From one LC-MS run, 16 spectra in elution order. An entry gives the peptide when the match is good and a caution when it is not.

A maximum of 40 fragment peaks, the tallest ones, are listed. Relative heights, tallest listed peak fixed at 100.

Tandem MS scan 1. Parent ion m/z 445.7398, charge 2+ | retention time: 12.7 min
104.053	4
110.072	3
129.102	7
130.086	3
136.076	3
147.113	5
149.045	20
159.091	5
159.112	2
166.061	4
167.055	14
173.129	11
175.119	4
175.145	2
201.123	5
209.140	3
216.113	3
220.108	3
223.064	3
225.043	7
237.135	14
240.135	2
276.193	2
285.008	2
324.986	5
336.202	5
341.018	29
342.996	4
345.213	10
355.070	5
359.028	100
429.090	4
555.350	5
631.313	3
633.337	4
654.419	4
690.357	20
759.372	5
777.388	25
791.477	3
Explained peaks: -
Candidates: no confident match

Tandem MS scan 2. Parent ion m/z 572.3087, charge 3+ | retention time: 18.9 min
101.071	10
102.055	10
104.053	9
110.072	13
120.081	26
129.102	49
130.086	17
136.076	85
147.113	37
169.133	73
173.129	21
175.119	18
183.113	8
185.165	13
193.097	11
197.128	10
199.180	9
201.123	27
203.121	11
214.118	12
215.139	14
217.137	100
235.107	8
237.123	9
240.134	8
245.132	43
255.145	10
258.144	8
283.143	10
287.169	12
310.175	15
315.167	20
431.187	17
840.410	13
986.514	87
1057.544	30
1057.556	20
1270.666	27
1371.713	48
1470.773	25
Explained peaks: -
Candidates: unknown

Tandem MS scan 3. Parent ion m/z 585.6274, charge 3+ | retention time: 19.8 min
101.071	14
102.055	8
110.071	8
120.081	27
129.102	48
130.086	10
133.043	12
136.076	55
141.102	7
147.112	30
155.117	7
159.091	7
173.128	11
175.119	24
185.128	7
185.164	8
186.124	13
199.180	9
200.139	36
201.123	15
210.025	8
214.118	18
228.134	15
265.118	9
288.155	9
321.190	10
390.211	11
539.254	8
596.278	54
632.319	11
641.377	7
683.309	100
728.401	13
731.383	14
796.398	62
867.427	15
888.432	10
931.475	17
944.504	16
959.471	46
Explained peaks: y1 +R 175.119, y5 539.254, y6 +G 596.278, y7 +S 683.309, y8 +I 796.398, y9 +A 867.427, b7 641.377, b7++ 321.190, b8 +S 728.401, b9 +C[+57.0215] 888.432, b10 +A 959.471, a10 931.475, internal-IS-CO 173.128, internal-AI 185.128, internal-IS 201.123, internal-IGG 228.134, Imm-C(cam) 133.043, Imm-Y 136.076
Candidates:
1. RISIGGGSC[+57.0215]AISGGYGSR (strong, 90%)
Mods: carbamidomethylation on C9; Error: +4.2 ppm

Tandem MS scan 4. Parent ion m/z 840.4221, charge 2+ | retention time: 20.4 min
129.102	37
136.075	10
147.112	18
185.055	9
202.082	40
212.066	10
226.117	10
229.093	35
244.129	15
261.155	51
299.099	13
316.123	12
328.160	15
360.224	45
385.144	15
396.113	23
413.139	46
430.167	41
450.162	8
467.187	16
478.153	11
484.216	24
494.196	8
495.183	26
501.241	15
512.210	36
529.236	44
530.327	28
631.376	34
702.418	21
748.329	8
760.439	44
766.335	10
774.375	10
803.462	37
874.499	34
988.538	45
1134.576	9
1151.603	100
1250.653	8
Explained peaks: y1 +K 147.112, y2 +N 261.155, y3 +V 360.224, y5 +GI 530.327, y6 +T 631.376, y7 +A 702.418, y8 +T 803.462, y9 +A 874.499, y10 +N 988.538, y11 +Y 1151.603, b2 +SN 202.082, b3 +N 316.123, b4 +N 430.167, b5 +V 529.236, y1-H2O 129.102, y2-NH3 244.129, y11-NH3 1134.576, b2-NH3 185.055, b3-NH3 299.099, b4-NH3 413.139, b5-NH3 512.210, a5 501.241, internal-NN 229.093, internal-NNV 328.160, Imm-Y 136.075
Candidates:
1. SNNNVYNATATGIVNK (very strong, 99%)
Mods: none; Error: +1.3 ppm

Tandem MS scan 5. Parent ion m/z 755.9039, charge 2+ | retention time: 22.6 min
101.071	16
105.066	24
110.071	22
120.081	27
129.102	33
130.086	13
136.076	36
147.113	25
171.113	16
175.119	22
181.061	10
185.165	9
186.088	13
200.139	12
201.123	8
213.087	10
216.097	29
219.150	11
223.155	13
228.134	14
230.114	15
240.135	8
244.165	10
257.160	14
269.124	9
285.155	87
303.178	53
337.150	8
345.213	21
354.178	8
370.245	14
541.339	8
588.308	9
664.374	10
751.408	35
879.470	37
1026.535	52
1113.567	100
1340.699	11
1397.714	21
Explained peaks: y1 +K 147.113, y3 +PT 345.213, y5 +YR 664.374, y6 +S 751.408, y7 +Q 879.470, y8 +F 1026.535, y9 +S 1113.567, y11 +NL 1340.699, y12 +G 1397.714, b2 +IG 171.113, b3 +N 285.155, y1-H2O 129.102, y1-NH3 130.086, a3 257.160, internal-NL-CO 200.139, internal-LS 201.123, internal-QS 216.097, internal-NL 228.134, Imm-Q 101.071, Imm-F 120.081, Imm-Y 136.076
Candidates:
1. IGNLSFQSYRPTK (very strong, 99%)
Mods: none; Error: -0.5 ppm

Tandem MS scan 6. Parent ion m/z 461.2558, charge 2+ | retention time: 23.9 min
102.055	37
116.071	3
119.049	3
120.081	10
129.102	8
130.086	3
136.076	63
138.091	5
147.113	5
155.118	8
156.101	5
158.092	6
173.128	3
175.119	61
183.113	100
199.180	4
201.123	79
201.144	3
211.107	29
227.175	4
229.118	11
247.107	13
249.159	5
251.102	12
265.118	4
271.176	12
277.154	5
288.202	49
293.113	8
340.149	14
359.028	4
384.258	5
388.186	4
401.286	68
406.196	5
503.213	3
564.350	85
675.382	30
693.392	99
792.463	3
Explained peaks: y1 +R 175.119, y2 +I 288.202, y3 +L 401.286, y4 +Y 564.350, y5 +E 693.392, y6 +V 792.463, b2 +EV 229.118, y1-NH3 158.092, y2-NH3 271.176, y3-NH3 384.258, y5-H2O 675.382, b2-H2O 211.107, b3-H2O 340.149, b4-H2O 503.213, a1 102.055, a2 201.123, internal-LI-CO 199.180, internal-LI 227.175, internal-YL-CO 249.159, internal-EY-CO 265.118, internal-YL 277.154, internal-EY 293.113, internal-EYL-H2O 388.186, internal-EYL 406.196, Imm-Y 136.076
Candidates:
1. EVEYLIR (very strong, 99%)
Mods: none; Error: +0.3 ppm

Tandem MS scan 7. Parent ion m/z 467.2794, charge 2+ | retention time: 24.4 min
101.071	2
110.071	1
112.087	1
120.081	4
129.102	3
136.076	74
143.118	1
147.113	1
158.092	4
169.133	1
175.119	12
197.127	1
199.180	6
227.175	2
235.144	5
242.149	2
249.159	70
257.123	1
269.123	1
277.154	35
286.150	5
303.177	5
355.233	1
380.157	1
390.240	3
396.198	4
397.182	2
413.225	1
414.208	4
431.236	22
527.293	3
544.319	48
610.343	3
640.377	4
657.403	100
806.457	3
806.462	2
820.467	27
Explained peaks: y1 +K 147.113, y4 +HLF 544.319, y5 +L 657.403, y6 +Y 820.467, b2 +LY 277.154, b3 +L 390.240, b4 +H 527.293, b5 +L 640.377, y1-H2O 129.102, a2 249.159, internal-YLH 414.208, Imm-H 110.071, Imm-F 120.081, Imm-Y 136.076
Candidates:
1. LYLHLFK (moderate, 75%)
2. none of these (very weak, 25%)

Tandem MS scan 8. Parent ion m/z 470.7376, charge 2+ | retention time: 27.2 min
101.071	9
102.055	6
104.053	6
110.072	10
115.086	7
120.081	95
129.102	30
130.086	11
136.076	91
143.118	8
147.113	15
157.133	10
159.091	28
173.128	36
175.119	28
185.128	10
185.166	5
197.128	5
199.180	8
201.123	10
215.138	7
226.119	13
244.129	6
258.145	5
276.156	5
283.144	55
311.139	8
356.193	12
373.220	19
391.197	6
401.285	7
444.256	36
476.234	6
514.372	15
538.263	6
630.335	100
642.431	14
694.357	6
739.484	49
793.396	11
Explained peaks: y1 +R 175.119, y3 +PT 373.220, y4 +A 444.256, y5 +W 630.335, y6 +Y 793.396, b2 +FY 311.139, y3-NH3 356.193, a2 283.144, Imm-F 120.081, Imm-Y 136.076, Imm-W 159.091
Candidates:
1. FYWAPTR (strong, 85%)
2. none of these (very weak, 15%)
Mods: none; Error: +0.4 ppm

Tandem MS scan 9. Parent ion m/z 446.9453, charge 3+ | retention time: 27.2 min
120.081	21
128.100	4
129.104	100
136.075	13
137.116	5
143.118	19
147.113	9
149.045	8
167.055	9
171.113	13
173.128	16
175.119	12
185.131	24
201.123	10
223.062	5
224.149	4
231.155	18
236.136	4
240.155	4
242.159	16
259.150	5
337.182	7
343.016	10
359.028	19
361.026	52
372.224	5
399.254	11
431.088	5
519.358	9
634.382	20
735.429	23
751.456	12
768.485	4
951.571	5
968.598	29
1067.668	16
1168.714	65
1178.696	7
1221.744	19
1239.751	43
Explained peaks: -
Candidates: none found

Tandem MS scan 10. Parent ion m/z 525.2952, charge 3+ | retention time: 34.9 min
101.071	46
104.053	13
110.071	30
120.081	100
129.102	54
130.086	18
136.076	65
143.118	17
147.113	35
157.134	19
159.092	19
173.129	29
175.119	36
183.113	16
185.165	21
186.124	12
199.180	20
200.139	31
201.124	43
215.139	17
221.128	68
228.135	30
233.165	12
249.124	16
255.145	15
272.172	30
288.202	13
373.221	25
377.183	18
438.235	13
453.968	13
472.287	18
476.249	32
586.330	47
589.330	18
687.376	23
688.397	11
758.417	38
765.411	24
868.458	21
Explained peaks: y1 +R 175.119, y2 +P 272.172, y3 +T 373.221, y4 +V 472.287, y5 +N 586.330, y6 +T 687.376, y7 +A 758.417, b2 +TF 249.124, b3 +Q 377.183, b4 +V 476.249, b5 +I 589.330, b6 +V 688.397, y2-NH3 255.145, y4-NH3++ 228.135, y8-H2O 868.458, a2 221.128, internal-VT-CO 173.129, internal-VT-H2O 183.113, internal-VT 201.124, Imm-Q 101.071, Imm-F 120.081
Candidates:
1. TFQVIVQATNVTPR (very strong, 99%)
Mods: none; Error: +0.9 ppm

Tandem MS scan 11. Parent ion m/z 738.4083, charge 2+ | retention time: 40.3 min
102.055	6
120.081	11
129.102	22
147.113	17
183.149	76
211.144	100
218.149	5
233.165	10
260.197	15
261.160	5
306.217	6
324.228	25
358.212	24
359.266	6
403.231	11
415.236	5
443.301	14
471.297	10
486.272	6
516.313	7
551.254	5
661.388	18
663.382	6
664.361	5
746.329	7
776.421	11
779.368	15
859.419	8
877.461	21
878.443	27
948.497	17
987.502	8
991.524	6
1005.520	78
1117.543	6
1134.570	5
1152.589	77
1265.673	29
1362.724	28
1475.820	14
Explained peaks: y1 +K 147.113, y2 +L 260.197, y3 +V 359.266, y6 +SSQ 661.388, y7 +D 776.421, y8 +T 877.461, y9 +A 948.497, y10 +G 1005.520, y11 +F 1152.589, y12 +L 1265.673, y13 +P 1362.724, b2 +LP 211.144, b3 +L 324.228, b4 +F 471.297, b11 1117.543, y1-H2O 129.102, y10-H2O 987.502, y11-H2O 1134.570, b3-H2O 306.217, a2 183.149, a4 443.301, internal-LF-CO 233.165, internal-LF 261.160, internal-PLF 358.212, internal-PLFG 415.236, internal-PLFGA 486.272, Imm-F 120.081
Candidates:
1. LPLFGATDSSQVLK (very strong, 99%)
Mods: none; Error: -0.7 ppm

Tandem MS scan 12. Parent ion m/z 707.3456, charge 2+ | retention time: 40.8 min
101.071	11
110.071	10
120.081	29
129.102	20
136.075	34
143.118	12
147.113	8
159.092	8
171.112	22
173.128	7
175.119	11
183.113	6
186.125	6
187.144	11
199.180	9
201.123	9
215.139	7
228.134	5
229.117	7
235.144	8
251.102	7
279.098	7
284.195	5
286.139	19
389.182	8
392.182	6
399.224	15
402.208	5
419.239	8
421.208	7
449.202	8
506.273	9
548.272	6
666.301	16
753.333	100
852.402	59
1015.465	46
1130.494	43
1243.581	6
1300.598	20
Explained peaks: y1 +R 175.119, y3 +PF 419.239, y4 +S 506.273, y5 +C[+57.0215] 666.301, y6 +S 753.333, y7 +V 852.402, y8 +Y 1015.465, y9 +D 1130.494, y10 +L 1243.581, y11 +G 1300.598, b2 +LG 171.112, b3 +L 284.195, b4 +D 399.224, a2 143.118, internal-LD-CO 201.123, internal-LD 229.117, internal-DY-CO 251.102, internal-DY 279.098, internal-GLD 286.139, internal-LDY 392.182, internal-GLDY 449.202, Imm-F 120.081, Imm-Y 136.075
Candidates:
1. LGLDYVSC[+57.0215]SPFR (very strong, 99%)
Mods: carbamidomethylation on C8; Error: +0.6 ppm

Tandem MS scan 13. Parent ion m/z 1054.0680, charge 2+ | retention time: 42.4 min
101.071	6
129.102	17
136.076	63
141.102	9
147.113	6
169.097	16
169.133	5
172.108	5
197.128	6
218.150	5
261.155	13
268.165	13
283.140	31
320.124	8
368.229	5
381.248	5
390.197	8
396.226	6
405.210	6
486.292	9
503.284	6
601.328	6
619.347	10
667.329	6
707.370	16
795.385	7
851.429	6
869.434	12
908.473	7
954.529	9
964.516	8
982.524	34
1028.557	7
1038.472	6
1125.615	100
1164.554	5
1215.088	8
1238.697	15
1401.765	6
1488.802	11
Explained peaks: y1 +K 147.113, y2 +A 218.150, y9 1028.557, y10 +P 1125.615, y11 +L 1238.697, y12 +Y 1401.765, y13 +S 1488.802, b3 +KFE 405.210, b5 +TL 619.347, b7 +SY 869.434, b8 +L 982.524, y1-H2O 129.102, b5-H2O 601.328, b7-H2O 851.429, b8-H2O 964.516, a8 954.529, internal-PPLTEE 667.329, Imm-Q 101.071, Imm-Y 136.076
Candidates:
1. KFETLSYLPPLTEEQLAK (strong, 90%)
Mods: none; Error: -1.6 ppm

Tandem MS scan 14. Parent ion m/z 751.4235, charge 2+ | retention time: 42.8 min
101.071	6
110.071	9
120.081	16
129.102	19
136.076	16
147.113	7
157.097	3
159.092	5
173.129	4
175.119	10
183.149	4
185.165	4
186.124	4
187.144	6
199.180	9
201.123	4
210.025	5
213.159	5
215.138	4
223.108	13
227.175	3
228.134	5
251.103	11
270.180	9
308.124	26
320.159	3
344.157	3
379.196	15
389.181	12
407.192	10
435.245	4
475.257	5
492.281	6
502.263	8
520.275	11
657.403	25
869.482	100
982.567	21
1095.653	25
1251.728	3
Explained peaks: y1 +R 175.119, y6 657.403, y8 +PD 869.482, y8++ 435.245, y9 +I 982.567, y10 +L 1095.653, b2 +SY 251.103, b3 +G 308.124, b4 +V 407.192, b5 +L 520.275, b4-H2O 389.181, b5-H2O 502.263, a2 223.108, a4 379.196, a5 492.281, internal-GV-CO 129.102, internal-GV 157.097, internal-VL-CO 185.165, internal-LI-CO 199.180, internal-VL 213.159, internal-LI 227.175, internal-GVL 270.180, internal-YGV 320.159, Imm-Q 101.071, Imm-Y 136.076
Candidates:
1. SYGVLIPDQGIALR (very strong, 98%)
Mods: none; Error: +1.6 ppm

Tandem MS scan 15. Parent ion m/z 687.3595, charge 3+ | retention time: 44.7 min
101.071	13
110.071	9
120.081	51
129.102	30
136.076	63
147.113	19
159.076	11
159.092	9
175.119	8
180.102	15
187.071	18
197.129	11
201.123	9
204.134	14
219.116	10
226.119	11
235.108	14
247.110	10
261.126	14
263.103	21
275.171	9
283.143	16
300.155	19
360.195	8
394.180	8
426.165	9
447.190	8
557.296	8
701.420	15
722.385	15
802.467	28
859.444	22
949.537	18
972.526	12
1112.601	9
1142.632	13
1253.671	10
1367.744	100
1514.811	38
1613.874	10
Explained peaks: y1 +K 147.113, y2 +G 204.134, y3 +A 275.171, y7 722.385, y8 +H 859.444, y9 +L 972.526, y11 +GL 1142.632, y13 +PQ 1367.744, y14 +F 1514.811, y15 +V 1613.874, b2 +GE 187.071, b3 +L 300.155, b4 +M[+15.9949] 447.190, y1-H2O 129.102, y4-NH3++ 180.102, y12-NH3 1253.671, a2 159.076, internal-M[+15.9949]V-CO 219.116, internal-PQ 226.119, internal-M[+15.9949]V 247.110, internal-LM[+15.9949] 261.126, internal-PQG 283.143, internal-LM[+15.9949]V 360.195, internal-M[+15.9949]VF 394.180, Imm-Q 101.071, Imm-H 110.071, Imm-F 120.081
Candidates:
1. GELM[+15.9949]VFPQGLLHFQATAGK (very strong, 99%)
Mods: oxidation on M4; Error: +0.3 ppm

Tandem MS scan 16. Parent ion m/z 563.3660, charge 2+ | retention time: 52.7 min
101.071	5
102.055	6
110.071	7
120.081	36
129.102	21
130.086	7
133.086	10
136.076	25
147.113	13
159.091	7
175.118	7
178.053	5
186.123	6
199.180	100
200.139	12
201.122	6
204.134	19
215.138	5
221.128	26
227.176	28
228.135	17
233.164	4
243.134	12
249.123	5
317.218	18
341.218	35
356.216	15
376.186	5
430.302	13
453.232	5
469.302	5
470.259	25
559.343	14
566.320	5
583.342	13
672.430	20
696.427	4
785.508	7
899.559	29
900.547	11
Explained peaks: y1 +K 147.113, y4 +VAI 430.302, y7 +EIL 785.508, b2 +VQ 228.135, b3 +L 341.218, b4 +E 470.259, b5 +I 583.342, b6 +L 696.427, y1-H2O 129.102, y1-NH3 130.086, b4-NH3 453.232, b5-NH3 566.320, a2 200.139, internal-LEI 356.216, internal-LEIL 469.302, Imm-Q 101.071, Imm-E 102.055
Candidates:
1. VQLEILVAIK (moderate, 80%)
2. none of these (very weak, 20%)

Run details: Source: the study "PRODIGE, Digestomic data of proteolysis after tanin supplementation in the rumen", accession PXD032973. Sampled organism(s): Medicago x varia. The study examines how tannin supplementation affects the fate of dietary alfalfa protein along the ruminant digestive tract, using a dynamic in vitro digester under controlled conditions. Peptides and proteins released during digestion were identified by high-resolution LC-MS/MS with label-free quantitation. The protease here was trypsin.